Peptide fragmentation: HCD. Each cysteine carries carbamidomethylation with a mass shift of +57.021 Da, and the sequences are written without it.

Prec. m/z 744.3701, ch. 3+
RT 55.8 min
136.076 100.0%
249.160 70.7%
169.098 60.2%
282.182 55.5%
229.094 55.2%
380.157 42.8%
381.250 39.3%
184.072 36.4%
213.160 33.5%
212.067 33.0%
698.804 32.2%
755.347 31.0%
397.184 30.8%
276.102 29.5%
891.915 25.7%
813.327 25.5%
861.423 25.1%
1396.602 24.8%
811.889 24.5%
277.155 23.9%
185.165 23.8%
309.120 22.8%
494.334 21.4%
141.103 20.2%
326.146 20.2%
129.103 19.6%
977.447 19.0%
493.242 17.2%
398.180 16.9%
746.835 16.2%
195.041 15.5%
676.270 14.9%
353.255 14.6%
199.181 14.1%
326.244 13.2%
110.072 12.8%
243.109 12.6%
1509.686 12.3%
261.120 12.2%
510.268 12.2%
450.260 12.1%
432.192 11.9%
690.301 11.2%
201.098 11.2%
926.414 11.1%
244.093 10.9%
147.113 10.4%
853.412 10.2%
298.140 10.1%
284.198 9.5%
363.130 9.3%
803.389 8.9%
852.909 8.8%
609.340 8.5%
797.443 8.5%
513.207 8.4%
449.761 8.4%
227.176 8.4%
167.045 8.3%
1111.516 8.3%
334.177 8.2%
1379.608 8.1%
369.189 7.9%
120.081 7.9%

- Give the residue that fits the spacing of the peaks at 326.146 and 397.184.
  Gap 71.038: alanine (A), residue mass 71.037.

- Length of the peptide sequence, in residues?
  Residue count: 20.

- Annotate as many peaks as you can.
    261.12 y2 +QN
  398.18 y3 +H
  513.21 y4 +D
  676.27 y5 +Y
  813.33 y6 +H
  926.41 y7 +I
  1396.60 y12
  698.80 y12^2
  1509.69 y13 +I
  755.35 y13^2
  811.89 y14^2 +I
  861.42 y15^2 +V
  229.09 b2 +NN
  326.15 b3 +P
  397.18 b4 +A
  510.27 b5 +I
  609.34 b6 +V
  243.11 y2-H2O
  244.09 y2-NH3
  746.84 y13-NH3^2
  852.91 y15-NH3^2
  212.07 b2-NH3
  309.12 b3-NH3
  380.16 b4-NH3
  493.24 b5-NH3
  201.10 a2
  369.19 a4
  141.10 int. PA-CO
  169.10 int. PA
  185.17 int. IV-CO
  199.18 int. II-CO
  213.16 int. IV
  227.18 int. II
  282.18 int. PAI
  284.20 int. AIV
  326.24 int. IVI
  381.25 int. PAIV
  494.33 int. PAIVI
  110.07 immonium H
  136.08 immonium Y
  853.41 y15-NH3^2 M+1

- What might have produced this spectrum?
  NNPAIVIIGNNGQIHYDHQN (99%)

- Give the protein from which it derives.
  Protein ERGIC-53 (LMAN1, P49257), residues 161 to 180.